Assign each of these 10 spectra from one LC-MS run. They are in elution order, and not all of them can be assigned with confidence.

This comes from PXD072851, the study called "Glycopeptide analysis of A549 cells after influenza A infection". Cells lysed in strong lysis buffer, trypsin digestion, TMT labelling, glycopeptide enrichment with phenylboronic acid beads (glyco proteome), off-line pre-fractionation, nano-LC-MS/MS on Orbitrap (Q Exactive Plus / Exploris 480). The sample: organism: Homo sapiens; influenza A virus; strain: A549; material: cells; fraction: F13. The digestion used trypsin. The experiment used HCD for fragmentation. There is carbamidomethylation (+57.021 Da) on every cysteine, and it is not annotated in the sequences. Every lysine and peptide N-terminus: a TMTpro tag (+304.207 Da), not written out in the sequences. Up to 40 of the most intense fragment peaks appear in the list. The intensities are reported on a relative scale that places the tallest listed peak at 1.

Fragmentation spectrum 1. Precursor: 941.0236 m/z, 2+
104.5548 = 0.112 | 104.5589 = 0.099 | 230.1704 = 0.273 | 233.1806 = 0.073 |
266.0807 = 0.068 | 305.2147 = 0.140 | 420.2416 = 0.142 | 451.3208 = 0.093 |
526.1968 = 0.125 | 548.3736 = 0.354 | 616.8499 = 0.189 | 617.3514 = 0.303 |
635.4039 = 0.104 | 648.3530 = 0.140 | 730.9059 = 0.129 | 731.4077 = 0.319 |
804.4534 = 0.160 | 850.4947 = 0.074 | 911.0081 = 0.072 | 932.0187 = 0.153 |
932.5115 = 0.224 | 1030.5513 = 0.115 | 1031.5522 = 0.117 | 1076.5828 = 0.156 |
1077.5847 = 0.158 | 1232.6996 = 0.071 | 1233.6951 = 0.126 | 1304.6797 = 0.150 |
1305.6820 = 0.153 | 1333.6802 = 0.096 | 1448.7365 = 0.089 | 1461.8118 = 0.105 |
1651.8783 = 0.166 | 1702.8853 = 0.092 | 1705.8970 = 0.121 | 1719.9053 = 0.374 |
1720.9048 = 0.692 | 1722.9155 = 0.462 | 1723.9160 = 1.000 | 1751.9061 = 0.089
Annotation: 305.2147 is intact tag | 420.2416 is b1 | 451.3208 is y1 | 548.3736 is y2 | 616.8499 is y8++ | 617.3514 is y8++ isotope | 635.4039 is y3 | 648.3530 is b3 | 730.9059 is y10++ | 731.4077 is y10++ isotope | 804.4534 is b4 | 850.4947 is y5 | 1030.5513 is b6 | 1031.5522 is b6 isotope | 1076.5828 is y7 | 1077.5847 is y7 isotope | 1232.6996 is y8 | 1233.6951 is y8 isotope
Leading candidate: DLDRPESQSPK picked at isotope +1 (prob. 0.99)
Protein match: General transcription factor 3C polypeptide 2 (GTF3C2, Q8WUA4)
Protein's organism: Homo sapiens
Order taken from the database: L2-D3, P5-E6, S7-Q8

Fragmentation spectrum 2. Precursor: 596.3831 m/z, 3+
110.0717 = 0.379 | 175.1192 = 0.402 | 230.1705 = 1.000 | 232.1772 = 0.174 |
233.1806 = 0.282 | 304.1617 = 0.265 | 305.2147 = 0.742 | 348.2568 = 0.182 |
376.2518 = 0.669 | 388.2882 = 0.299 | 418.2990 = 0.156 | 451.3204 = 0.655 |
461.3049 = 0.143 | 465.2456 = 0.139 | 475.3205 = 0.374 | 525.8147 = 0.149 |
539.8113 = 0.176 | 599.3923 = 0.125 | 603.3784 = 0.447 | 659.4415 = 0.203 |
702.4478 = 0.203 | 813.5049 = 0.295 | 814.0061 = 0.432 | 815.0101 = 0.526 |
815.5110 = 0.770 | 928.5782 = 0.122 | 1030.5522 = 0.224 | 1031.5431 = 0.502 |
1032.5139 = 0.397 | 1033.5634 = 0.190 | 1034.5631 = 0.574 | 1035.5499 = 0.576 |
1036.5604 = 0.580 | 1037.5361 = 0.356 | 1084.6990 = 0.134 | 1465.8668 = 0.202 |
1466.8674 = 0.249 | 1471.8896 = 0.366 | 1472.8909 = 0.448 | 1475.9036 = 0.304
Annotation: 305.2147 is intact tag | 348.2568 is a1 | 376.2518 is b1 | 451.3204 is y1 | 475.3205 is b2 | 603.3784 is b3 | 702.4478 is b4 | 1084.6990 is y4
Leading candidate: AVQVSNKK picked at isotope +1 (prob. 0.99)
Protein match: RNA-binding protein 28 (RBM28, Q9NW13)
Protein's organism: Homo sapiens
Order taken from the database: S5-K7

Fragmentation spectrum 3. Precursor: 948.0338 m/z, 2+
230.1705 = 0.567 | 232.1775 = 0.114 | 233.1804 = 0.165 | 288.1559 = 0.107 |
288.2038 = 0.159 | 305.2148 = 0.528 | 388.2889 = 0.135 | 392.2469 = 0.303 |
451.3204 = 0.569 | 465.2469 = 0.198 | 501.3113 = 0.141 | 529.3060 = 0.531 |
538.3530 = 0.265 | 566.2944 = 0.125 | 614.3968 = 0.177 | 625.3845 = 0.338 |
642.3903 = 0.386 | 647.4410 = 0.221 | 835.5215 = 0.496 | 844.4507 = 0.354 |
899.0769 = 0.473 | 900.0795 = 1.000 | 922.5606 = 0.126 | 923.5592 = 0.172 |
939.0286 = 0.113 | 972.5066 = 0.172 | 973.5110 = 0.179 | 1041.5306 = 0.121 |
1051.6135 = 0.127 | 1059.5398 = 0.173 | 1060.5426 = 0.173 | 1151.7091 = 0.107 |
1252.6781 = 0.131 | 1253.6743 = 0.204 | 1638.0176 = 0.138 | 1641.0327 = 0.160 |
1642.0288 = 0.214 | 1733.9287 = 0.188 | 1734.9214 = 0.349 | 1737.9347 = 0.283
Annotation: 288.1559 is int. LSS | 305.2148 is intact tag | 392.2469 is b1 | 451.3204 is y1 | 501.3113 is a2 | 529.3060 is b2 | 538.3530 is y2 | 614.3968 is a3 | 625.3845 is y3 | 642.3903 is b3 | 835.5215 is y5 | 844.4507 is b5 | 922.5606 is y6 | 923.5592 is y6 isotope | 972.5066 is b6 | 973.5110 is b6 isotope | 1041.5306 is b7-H2O | 1059.5398 is b7 | 1060.5426 is b7 isotope | 1252.6781 is y9 | 1253.6743 is y9 isotope
Leading candidate: SHISDQSPLSSK picked at isotope +1 (prob. 0.99)
Protein match: Lamina-associated polypeptide 2, isoform alpha (TMPO, P42166)
Protein's organism: Homo sapiens
Order taken from the database: S4-D5, P8-L9

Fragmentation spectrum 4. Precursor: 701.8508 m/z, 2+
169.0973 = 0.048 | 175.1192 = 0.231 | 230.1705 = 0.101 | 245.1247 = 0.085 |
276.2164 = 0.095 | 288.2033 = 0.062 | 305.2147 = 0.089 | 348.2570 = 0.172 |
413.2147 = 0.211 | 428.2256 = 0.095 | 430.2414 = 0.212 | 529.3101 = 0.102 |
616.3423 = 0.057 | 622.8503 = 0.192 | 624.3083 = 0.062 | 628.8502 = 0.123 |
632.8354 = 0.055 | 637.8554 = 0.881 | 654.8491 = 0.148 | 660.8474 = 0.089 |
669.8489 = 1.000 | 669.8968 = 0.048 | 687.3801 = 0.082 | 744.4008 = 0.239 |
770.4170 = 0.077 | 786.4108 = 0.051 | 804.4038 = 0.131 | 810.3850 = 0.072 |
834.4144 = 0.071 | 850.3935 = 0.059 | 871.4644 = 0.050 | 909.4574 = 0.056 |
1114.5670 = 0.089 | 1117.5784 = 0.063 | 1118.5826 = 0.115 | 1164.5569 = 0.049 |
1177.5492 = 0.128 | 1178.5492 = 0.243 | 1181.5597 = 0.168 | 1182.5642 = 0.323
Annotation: 175.1192 is y1 | 245.1247 is y2-NH3 | 305.2147 is intact tag | 413.2147 is y4-NH3 | 430.2414 is y4 | 529.3101 is y5 | 616.3423 is y6 | 687.3801 is y7
Leading candidate: M[+15.9949]TM[+31.9898]ASVPASR (prob. 0.90)
Protein match: Non-structural protein 1 (NS1, A0A343VTP4)
Protein's organism: Influenza A
Order taken from the database: M1-M3, P7-S9

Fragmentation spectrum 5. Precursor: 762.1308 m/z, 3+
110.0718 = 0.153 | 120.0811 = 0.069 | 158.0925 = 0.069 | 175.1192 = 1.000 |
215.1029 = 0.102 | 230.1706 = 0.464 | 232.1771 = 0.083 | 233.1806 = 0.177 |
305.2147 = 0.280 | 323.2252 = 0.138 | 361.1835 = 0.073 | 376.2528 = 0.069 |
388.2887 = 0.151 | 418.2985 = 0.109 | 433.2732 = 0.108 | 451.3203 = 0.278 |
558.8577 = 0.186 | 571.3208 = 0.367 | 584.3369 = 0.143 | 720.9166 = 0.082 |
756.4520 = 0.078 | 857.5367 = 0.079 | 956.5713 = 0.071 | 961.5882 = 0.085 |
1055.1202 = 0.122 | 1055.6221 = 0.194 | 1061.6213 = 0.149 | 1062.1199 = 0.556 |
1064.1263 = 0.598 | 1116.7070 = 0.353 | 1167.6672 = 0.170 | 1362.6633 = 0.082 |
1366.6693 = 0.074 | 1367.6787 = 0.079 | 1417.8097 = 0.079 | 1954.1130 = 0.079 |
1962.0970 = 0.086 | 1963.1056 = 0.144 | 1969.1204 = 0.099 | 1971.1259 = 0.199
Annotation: 158.0925 is y1-NH3 | 175.1192 is y1 | 305.2147 is intact tag | 361.1835 is y3 | 558.8577 is y7++ | 571.3208 is y5 | 584.3369 is b4++ | 1116.7070 is y7 | 1167.6672 is b4 | 1417.8097 is y9
Leading candidate: KEWDLKPIADR picked at isotope +1 (prob. 0.99)
Protein match: Delta-1-pyrroline-5-carboxylate dehydrogenase, mitochondrial (ALDH4A1, P30038)
Protein's organism: Homo sapiens
Order taken from the database: K1-E2, W3-D4, L5-K6, P7-I8, A9-D10

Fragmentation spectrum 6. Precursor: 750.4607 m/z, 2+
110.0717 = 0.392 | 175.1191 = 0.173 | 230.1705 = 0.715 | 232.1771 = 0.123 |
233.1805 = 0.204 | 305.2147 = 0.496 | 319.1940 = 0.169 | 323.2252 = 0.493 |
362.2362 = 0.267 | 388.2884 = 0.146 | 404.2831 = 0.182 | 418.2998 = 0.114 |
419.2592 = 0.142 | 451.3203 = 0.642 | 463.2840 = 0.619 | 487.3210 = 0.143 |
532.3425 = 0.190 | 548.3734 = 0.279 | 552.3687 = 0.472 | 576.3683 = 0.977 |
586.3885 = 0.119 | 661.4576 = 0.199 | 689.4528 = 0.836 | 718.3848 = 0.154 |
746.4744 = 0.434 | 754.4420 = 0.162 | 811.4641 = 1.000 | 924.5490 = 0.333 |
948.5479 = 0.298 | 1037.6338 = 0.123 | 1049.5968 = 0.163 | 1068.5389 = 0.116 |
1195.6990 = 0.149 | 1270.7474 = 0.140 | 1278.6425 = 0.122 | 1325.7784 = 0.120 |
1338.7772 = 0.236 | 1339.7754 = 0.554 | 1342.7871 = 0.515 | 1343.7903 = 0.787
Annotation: 305.2147 is intact tag | 362.2362 is b1 | 451.3203 is y1 | 463.2840 is b2 | 548.3734 is a3 | 552.3687 is y2 | 576.3683 is b3 | 661.4576 is a4 | 689.4528 is b4 | 746.4744 is b5 | 754.4420 is y3 | 811.4641 is y4 | 924.5490 is y5 | 948.5479 is b6 | 1037.6338 is y6 | 1049.5968 is b7
Leading candidate: GTLIGW[+15.9949]TK (prob. 0.90)
Protein match: Hexokinase HKDC1 (HKDC1, Q2TB90)
Protein's organism: Homo sapiens
Order taken from the database: none

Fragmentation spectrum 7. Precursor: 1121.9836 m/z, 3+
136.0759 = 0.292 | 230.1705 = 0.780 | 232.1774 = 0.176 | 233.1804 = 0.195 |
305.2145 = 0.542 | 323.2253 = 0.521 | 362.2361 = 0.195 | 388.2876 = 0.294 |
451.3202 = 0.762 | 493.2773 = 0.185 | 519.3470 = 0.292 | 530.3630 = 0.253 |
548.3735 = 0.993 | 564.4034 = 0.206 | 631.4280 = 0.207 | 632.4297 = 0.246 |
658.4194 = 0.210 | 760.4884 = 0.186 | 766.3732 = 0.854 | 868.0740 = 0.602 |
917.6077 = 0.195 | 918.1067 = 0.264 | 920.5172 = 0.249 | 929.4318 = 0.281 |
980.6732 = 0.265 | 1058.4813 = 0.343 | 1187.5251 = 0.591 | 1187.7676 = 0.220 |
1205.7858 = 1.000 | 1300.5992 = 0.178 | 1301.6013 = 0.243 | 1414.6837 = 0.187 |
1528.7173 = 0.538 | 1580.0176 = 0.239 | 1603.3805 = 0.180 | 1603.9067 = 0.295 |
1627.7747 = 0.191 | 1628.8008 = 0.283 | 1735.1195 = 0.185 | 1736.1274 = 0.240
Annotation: 136.0759 is imm(Y) | 305.2145 is intact tag | 362.2361 is b1 | 451.3202 is y1 | 493.2773 is b2 | 530.3630 is y2-H2O | 548.3735 is y2 | 658.4194 is int. KPQ | 766.3732 is b5 | 868.0740 is y7++ | 917.6077 is y8++ | 918.1067 is y8++ isotope | 929.4318 is b6 | 980.6732 is y3 | 1058.4813 is b7 | 1187.5251 is b8 | 1205.7858 is y5 | 1300.5992 is b9 | 1301.6013 is b9 isotope | 1528.7173 is b11 | 1627.7747 is b12
Leading candidate: GMSADYEEILDVPKPQKPK picked at isotope +2 (prob. 0.99)
Protein match: Zinc finger CCHC domain-containing protein 9 (ZCCHC9, Q8N567)
Protein's organism: Homo sapiens
Order taken from the database: S3-D5, L10-D11, P13-K14, P15-Q16

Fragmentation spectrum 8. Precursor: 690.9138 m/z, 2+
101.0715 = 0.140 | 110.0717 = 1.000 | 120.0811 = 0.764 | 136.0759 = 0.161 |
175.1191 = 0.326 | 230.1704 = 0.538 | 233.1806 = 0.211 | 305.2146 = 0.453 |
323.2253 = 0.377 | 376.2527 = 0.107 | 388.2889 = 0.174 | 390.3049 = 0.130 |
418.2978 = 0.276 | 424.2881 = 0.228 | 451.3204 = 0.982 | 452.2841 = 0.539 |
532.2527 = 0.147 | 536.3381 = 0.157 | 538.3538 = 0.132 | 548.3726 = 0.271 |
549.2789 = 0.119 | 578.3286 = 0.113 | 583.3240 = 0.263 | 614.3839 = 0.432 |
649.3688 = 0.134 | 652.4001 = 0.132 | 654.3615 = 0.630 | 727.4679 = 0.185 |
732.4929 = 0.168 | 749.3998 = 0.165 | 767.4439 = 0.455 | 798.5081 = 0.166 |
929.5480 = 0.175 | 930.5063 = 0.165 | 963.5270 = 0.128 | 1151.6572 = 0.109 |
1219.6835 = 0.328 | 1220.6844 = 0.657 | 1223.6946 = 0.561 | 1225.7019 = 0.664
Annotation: 175.1191 is y1 | 305.2146 is intact tag | 390.3049 is a1 | 418.2978 is b1 | 532.2527 is y4-NH3 | 549.2789 is y4 | 963.5270 is y8
Leading candidate: IISTLPSW[+3.9949]R (prob. 0.40); or none of these (prob. 0.60)

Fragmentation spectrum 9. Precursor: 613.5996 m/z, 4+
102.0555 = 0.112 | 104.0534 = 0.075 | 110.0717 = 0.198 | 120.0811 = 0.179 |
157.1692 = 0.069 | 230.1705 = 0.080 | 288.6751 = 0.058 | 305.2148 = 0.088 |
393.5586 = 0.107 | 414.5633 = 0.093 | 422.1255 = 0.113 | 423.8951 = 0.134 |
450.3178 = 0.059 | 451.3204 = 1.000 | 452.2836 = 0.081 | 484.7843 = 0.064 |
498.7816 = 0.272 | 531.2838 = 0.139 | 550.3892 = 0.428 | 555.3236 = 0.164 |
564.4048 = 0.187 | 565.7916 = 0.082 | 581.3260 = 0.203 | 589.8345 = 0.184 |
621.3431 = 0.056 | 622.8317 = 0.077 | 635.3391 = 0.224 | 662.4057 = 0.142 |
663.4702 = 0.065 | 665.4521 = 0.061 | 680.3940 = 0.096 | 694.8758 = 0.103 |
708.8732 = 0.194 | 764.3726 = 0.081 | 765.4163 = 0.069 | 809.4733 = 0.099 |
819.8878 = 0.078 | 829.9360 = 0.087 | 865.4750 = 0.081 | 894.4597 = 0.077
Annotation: 102.0555 is imm(E) | 110.0717 is imm(H) | 120.0811 is imm(F) | 288.6751 is b2++ | 305.2148 is intact tag | 423.8951 is b8+++ | 451.3204 is y1 | 498.7816 is b6++ | 550.3892 is y2 | 555.3236 is b7++ | 635.3391 is b8++ | 663.4702 is y3 | 708.8732 is b9++ | 765.4163 is b10++ | 829.9360 is b11++ | 894.4597 is b12++
Leading candidate: RDPVSHICFIEEIVK picked at isotope +1 (prob. 0.99)
Protein match: Conserved oligomeric Golgi complex subunit 5 (COG5, Q9UP83)
Protein's organism: Homo sapiens
Order taken from the database: R1-D2, P3-H6

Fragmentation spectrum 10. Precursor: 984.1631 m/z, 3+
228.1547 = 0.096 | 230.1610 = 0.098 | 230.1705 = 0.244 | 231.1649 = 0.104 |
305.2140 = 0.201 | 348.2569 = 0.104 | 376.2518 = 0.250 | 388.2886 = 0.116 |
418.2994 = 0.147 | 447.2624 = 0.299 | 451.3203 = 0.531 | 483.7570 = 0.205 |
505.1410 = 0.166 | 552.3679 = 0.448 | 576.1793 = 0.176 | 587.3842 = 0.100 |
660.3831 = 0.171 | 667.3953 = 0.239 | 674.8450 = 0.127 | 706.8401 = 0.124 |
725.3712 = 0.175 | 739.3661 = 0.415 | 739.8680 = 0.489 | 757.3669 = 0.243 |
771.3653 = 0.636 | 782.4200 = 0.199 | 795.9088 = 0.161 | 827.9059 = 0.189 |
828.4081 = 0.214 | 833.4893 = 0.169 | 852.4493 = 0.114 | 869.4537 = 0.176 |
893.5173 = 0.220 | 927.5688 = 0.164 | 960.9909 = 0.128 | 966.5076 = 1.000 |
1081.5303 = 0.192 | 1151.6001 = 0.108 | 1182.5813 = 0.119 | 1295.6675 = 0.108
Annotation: 305.2140 is intact tag | 447.2624 is b5++ | 451.3203 is y1 | 483.7570 is y6++ | 552.3679 is y2 | 667.3953 is y3 | 706.8401 is b9++ | 771.3653 is b10++ | 782.4200 is y4 | 827.9059 is b11++ | 828.4081 is b11++ isotope | 869.4537 is y5 | 893.5173 is b5 | 966.5076 is y6 | 1081.5303 is y7 | 1151.6001 is b7 | 1182.5813 is y8 | 1295.6675 is y9
Leading candidate: RGLFDEEM[+15.9949]NEILTDPSDDTK picked at isotope +1 (prob. 0.99)
Protein match: Plectin (PLEC, Q15149)
Protein's organism: Homo sapiens
Order taken from the database: R1-D5, M8-N9